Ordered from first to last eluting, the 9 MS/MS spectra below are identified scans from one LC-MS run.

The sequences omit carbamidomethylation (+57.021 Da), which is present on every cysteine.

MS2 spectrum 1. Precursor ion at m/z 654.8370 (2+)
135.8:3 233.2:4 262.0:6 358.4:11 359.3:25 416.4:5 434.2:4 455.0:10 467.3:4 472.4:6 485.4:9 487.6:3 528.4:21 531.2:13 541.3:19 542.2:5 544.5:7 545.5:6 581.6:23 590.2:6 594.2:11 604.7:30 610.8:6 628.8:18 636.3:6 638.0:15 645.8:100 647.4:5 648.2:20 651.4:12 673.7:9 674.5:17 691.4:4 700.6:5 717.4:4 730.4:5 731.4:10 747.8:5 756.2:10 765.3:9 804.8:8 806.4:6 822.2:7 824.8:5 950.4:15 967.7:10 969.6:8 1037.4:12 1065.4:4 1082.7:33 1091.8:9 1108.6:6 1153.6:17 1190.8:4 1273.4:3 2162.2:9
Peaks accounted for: 262.0: y2 | 359.3: y3 | 541.3: y9^2 | 544.5: y5 | 636.3: b5 | 645.8: parent-H2O^2 | 673.7: y6 | 765.3: b6 | 822.2: b7 | 950.4: b8 | 967.7: y8
First choice: VKNYMEGKPSR 0.99
Formula: C56H93N17O17S
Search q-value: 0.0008
Order taken from the database: V1-K2, Y4-M5, S10-R11

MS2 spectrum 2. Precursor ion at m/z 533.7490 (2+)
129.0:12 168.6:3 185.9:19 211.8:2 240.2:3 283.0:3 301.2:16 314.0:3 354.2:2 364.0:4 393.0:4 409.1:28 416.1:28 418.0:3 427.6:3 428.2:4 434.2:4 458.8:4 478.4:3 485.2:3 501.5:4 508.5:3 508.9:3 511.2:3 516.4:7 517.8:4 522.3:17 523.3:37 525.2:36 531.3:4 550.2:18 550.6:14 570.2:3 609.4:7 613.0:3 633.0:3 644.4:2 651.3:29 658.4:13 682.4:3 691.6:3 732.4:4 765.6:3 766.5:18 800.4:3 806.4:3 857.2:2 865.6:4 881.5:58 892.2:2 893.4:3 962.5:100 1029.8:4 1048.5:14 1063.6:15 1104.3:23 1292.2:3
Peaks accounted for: 185.9: b2 | 301.2: b3 | 409.1: y3 | 416.1: b4 | 522.3: y4 | 525.2: parent-H2O^2 | 651.3: y5 | 658.4: b6 | 766.5: y6 | 881.5: y7
First choice: GKDDELFSR 0.99
Formula: C45H71N13O17
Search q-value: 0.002
Order taken from the database: G1-K2, F7-R9

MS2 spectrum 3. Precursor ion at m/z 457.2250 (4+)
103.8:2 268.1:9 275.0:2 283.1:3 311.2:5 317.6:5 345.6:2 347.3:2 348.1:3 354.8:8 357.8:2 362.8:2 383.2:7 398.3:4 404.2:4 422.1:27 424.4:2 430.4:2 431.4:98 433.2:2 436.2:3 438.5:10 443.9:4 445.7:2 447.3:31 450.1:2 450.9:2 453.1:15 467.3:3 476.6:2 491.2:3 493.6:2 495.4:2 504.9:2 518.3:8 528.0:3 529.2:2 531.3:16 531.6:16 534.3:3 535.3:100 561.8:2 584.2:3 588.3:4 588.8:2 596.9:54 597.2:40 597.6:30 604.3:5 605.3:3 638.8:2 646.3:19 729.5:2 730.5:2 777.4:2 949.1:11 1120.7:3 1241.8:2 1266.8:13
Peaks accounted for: 268.1: y4^2 | 317.6: y5^2 | 354.8: b10^3 | 383.2: y6^2 | 404.2: y3 | 431.4: b12^3 | 447.3: y7^2 | 453.1: parent-H2O^4 | 518.3: y4-NH3 or b14^3 | 531.6: b10^2 | 535.3: y4 | 596.9: b11^2 | 646.3: b12^2 | 777.4: b7
First choice: IAKDDHPGVQMVMEQK 0.99
Formula: C77H128N22O25S2
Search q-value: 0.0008
Order taken from the database: I1-P7, G8-V9, E14-K16

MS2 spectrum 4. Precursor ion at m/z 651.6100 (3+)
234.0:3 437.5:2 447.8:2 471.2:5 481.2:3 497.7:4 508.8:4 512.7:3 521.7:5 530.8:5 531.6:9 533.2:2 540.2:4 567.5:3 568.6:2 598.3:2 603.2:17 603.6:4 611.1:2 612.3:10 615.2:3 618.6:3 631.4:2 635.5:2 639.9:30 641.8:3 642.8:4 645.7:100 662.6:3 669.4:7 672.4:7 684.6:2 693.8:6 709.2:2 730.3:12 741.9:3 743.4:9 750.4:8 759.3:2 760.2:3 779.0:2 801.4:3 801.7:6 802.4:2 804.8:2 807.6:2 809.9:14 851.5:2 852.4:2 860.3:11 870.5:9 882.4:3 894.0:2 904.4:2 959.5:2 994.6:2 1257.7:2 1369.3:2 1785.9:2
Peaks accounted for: 234.0: y2 | 471.2: b10-H2O^2 | 497.7: y8^2 | 521.7: b11-H2O^2 | 530.8: b11^2 | 567.5: y5 | 603.2: b12-H2O^2 or y11-H2O^2 | 612.3: y11^2 or b12^2 | 645.7: parent-H2O^3 | 693.8: b13^2 | 730.3: y6 or b7 | 750.4: b14-H2O^2 | 809.9: b15^2 | 860.3: b16^2 | 870.5: b9-H2O | 959.5: b10
First choice: ATHEYGAGTATYYMTTSK 0.99
Formula: C85H125N21O30S
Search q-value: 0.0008
Order taken from the database: A1-A10, M14-T15, S17-K18

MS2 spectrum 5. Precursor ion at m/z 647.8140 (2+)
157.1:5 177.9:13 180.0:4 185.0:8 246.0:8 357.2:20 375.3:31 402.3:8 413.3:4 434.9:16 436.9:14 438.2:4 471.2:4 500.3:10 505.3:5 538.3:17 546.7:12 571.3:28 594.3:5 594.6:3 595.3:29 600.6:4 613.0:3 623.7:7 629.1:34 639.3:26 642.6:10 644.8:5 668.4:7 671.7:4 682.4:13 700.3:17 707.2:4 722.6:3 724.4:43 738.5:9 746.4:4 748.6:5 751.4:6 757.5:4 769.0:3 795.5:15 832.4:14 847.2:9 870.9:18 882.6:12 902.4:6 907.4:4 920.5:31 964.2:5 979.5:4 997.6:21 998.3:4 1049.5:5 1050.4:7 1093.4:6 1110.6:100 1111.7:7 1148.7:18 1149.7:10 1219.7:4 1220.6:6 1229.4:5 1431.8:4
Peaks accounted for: 157.1: a2 | 185.0: b2 | 357.2: y3-H2O | 375.3: y3 | 413.3: b4 | 500.3: b5 | 538.3: y4 | 571.3: b6 | 595.3: y5 | 682.4: b7-H2O | 700.3: b7 | 707.2: y6-NH3 | 724.4: y6 | 757.5: b8 | 795.5: y7 | 882.6: y8 | 902.4: b9-H2O | 920.5: b9 | 979.5: y9-H2O | 997.6: y9 | 1049.5: b10 | 1093.4: y10-NH3 | 1110.6: y10 | 1111.7: y10 13C | 1148.7: b11 | 1149.7: b11 13C
First choice: AIIDSAEGYEVK 0.99
Formula: C57H91N13O21
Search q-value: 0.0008
Order taken from the database: A1-I2

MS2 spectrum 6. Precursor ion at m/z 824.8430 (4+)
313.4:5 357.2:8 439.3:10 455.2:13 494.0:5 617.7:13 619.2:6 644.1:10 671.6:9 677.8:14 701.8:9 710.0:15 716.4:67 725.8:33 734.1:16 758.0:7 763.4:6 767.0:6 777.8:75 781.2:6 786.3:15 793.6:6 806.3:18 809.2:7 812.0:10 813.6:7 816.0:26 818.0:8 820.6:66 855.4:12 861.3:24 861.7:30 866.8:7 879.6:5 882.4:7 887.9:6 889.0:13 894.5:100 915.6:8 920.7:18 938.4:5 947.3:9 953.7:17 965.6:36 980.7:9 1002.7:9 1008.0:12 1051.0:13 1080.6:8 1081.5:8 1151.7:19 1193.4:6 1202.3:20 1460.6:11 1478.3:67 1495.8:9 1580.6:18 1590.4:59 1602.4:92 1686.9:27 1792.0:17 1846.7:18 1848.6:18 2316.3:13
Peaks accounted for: 439.3: y3 | 455.2: b4-H2O | 617.7: b10^2 | 644.1: b16^3 | 677.8: b17^3 | 716.4: b6 | 725.8: b12^2 | 806.3: y14^2 | 820.6: parent-H2O^4 | 855.4: y22-H2O^3 or y22-NH3^3 | 861.3: y22^3 | 894.5: y7 | 920.7: b24^3 | 953.7: b25^3 | 965.6: y8 | 1051.0: b27^3 | 1080.6: y9 | 1151.7: y10 | 1202.3: b21^2 | 1686.9: b14
First choice: DNENKDHMLHTDVHWGTDADAPCVVYEK 0.99
Formula: C140H206N40O49S2
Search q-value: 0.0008
Order taken from the database: D1-D6, H7-H10, T11-D12, V13-H14, W15-G16, P22-V24, Y26-E27

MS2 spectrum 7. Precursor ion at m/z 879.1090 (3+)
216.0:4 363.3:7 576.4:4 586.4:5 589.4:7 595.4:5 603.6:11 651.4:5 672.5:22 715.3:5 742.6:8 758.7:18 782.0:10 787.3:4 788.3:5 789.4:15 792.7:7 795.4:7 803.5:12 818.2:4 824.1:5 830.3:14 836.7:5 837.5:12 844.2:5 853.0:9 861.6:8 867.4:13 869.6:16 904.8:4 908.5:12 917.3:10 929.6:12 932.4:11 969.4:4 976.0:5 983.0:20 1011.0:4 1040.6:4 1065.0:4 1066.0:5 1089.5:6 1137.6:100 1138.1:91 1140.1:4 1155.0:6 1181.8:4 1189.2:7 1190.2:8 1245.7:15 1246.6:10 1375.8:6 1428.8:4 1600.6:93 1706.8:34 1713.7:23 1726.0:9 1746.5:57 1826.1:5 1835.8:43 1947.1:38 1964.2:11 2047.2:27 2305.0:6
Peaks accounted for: 363.3: b3 | 586.4: y10^2 | 589.4: b5 | 672.5: y6 | 715.3: y13^2 | 758.7: y20^3 | 789.4: b14^2 | 803.5: b7 | 830.3: y22^3 | 917.3: y16^2 | 929.6: y8 | 932.4: b8 | 1040.6: y9-H2O | 1137.6: y20^2 | 1428.8: y13 | 1706.8: b15 | 1835.8: b16 | 1964.2: b17 | 2047.2: y18
First choice: FSKPEVDEFKEAGLEEKPSEVIK 0.90
Formula: C119H187N27O40
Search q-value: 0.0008
Order taken from the database: S2-K3, P4-E5, V6-D7, F9-K10, E11-G13, P18-K23

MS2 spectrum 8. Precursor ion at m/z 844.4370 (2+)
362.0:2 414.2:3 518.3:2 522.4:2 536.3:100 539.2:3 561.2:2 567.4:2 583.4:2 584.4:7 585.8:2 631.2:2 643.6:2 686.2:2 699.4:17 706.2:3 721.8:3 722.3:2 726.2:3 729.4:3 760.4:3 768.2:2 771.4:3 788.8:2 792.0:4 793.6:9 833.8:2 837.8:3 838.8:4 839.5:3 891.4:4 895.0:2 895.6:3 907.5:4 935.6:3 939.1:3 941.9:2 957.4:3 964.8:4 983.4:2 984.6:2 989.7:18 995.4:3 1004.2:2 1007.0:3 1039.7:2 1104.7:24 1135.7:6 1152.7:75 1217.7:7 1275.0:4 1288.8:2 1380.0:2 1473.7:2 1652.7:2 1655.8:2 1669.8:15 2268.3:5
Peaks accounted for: 518.3: y4-H2O | 536.3: y4 | 567.4: b6-NH3 | 584.4: b6 | 699.4: b7 | 793.6: y7 | 895.6: b9 | 989.7: y9 | 1039.7: b11 | 1104.7: y10 | 1135.7: b12-NH3 | 1152.7: b12 | 1217.7: y11 | 1288.8: y12 | 1473.7: y14
First choice: LTNAALDPVSGIPEYK 0.99
Formula: C76H122N18O25
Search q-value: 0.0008
Order taken from the database: L1-T2, N3-A4, P8-V9, S10-G11, P13-K16

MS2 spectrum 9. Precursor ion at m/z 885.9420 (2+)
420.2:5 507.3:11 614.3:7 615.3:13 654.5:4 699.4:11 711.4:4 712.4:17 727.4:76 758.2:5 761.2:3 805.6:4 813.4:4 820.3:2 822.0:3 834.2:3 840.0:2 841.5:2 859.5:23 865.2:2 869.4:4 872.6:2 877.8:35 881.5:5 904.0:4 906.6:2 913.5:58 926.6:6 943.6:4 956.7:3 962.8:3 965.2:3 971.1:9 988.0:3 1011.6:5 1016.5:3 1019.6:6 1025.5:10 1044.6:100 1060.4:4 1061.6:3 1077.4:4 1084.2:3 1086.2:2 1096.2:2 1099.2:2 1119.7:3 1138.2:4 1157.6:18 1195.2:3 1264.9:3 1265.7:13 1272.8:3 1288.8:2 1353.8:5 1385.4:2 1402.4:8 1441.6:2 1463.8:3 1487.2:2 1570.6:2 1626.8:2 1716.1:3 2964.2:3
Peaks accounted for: 420.2: y4 | 507.3: y5 | 614.3: b6 | 654.5: y6 | 699.4: a7 | 711.4: y7 | 727.4: b7 | 841.5: y8-NH3 | 877.8: parent-NH3^2 | 913.5: b8 | 1044.6: y9 | 1060.4: b9 | 1061.6: b9 13C | 1157.6: y10 | 1463.8: b13-NH3
First choice: (-17.03)-QFGANLIWFGFSESGK 0.90
Formula: C85H115N19O23
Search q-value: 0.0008
Order taken from the database: Q1-L6, E13-K16

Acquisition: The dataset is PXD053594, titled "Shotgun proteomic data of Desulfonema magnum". Species: Desulfonema magnum str. Montpellier. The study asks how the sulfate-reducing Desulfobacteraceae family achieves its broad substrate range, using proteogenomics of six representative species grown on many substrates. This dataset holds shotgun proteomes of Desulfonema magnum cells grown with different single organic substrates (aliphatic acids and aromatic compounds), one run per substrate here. The sample: material: cells; medium: benzoate; extract: whole-cell lysate, in-solution tryptic digest (shotgun). Enzyme used for proteolysis: trypsin. Instrument used: Bruker Daltonics amaZon series. The fragment scans are low resolution (about ±0.5 m/z).